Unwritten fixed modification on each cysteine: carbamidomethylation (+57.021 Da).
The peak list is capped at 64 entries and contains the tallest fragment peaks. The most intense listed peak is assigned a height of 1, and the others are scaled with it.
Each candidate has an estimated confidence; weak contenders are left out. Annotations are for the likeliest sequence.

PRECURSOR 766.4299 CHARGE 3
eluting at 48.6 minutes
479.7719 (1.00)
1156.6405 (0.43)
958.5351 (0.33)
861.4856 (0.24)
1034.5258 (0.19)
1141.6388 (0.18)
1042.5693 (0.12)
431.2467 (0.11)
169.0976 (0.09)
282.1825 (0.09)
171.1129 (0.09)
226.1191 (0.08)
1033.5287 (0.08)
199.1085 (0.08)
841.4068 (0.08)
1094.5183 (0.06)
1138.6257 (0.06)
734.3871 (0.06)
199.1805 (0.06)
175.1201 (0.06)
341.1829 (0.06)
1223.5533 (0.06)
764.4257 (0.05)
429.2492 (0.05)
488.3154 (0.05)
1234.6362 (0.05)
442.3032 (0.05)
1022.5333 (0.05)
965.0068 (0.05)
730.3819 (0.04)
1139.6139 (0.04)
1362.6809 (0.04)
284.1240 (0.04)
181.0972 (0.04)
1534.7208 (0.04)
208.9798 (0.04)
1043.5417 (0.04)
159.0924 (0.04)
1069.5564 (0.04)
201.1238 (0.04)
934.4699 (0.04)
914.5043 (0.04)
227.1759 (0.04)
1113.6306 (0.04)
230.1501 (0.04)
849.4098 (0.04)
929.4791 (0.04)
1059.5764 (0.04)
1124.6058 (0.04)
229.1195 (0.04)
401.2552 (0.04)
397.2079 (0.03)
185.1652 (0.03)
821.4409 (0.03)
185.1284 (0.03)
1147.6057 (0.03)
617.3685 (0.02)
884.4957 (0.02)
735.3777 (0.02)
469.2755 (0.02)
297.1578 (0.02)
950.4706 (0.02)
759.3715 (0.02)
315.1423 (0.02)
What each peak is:
W immonium 159.0924
internal-PT-CO 171.1129
y1 175.1201
internal-PT-H2O 181.0972
internal-PT 199.1085
internal-TV 201.1238
b2 230.1501
y7(2+) 431.2467
b4 442.3032
y8(2+) 479.7719
y4 488.3154
y5 617.3685
y6 764.4257
y7 861.4856
b7 884.4957
y8 958.5351
b9 1042.5693
y9 1059.5764
b10-NH3 1124.6058
y10-H2O 1138.6257
y10-NH3 1139.6139
b10 1141.6388
y10 1156.6405
Shortlist:
- TKLVWQQTGVPTPPFETVLR 99%
Error: +4.3 ppm | Cleavages seen: 12 of 19 | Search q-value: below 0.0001 | Precursor neutral mass: 2296.268 Da

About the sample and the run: The sample is from Burkholderia sp. H5.7(2011). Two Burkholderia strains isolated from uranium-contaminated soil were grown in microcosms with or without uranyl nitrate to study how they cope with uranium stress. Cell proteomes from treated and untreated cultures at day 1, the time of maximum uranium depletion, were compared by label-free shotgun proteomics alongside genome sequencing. Conditions of this sample: strain: SRS-46; genome: SAMN08567954; material: cells; treatment: untreated (no uranium); dose: 0 µM uranium; time: 1 day; medium: 4 M medium with 0.04% yeast extract. The peptides come from proteins digested with trypsin. MS instrument: Q Exactive.